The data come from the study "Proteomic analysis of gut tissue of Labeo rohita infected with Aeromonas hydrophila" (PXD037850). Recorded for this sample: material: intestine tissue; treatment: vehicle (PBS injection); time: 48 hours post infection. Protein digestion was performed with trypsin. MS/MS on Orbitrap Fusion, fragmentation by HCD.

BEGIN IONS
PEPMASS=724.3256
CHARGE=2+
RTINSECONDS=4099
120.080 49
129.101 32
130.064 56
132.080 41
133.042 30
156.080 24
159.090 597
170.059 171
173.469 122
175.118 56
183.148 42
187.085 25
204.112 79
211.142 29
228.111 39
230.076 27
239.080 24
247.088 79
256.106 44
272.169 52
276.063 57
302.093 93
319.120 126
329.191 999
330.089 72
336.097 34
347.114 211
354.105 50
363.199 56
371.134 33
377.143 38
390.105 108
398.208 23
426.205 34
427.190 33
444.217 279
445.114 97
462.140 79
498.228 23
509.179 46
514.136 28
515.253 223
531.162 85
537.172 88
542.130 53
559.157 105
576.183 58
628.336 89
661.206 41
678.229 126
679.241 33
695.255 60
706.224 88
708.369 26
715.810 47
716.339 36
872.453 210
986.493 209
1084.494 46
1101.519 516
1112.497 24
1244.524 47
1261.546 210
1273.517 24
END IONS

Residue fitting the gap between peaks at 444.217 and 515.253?
The distance between the peaks is 71.036, which fits the residue mass of alanine (A), 71.037.

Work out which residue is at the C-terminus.
R = arginine.

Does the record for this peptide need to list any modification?
Yes. Modification(s): carbamidomethylation on C2 and deamidation on N9.

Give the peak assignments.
{"175.118": "y(1) +R", "272.169": "y(2) +P", "329.191": "y(3) +G", "444.217": "y(4) +N[Deamidated]", "515.253": "y(5) +A", "628.336": "y(6) +I", "363.199": "y(7)²⁺ +P", "872.453": "y(8) +F", "986.493": "y(9) +N", "1101.519": "y(10) +D", "1261.546": "y(11) +C[Carbamidomethyl]", "347.114": "b(2) +WC[Carbamidomethyl]", "462.140": "b(3) +D", "576.183": "b(4) +N", "1273.517": "b(11)", "426.205": "y(4)-H2O", "427.190": "y(4)-NH3", "498.228": "y(5)-NH3", "708.369": "y(7)-NH3", "1084.494": "y(10)-NH3", "1244.524": "y(11)-NH3", "559.157": "b(4)-NH3", "706.224": "b(5)-NH3", "319.120": "a(2)", "715.810": "precursor-NH3²⁺", "183.148": "int. PI-CO", "211.142": "int. PI", "230.076": "int. DN", "276.063": "int. C[Carbamidomethyl]D", "377.143": "int. DNF", "390.105": "int. C[Carbamidomethyl]DN", "537.172": "int. C[Carbamidomethyl]DNF", "120.080": "Imm-F", "133.042": "Imm-C(cam)", "159.090": "Imm-W"}

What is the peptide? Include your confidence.
WC[Carbamidomethyl]DNFPIAN[Deamidated]GPR
Posterior probability: 99%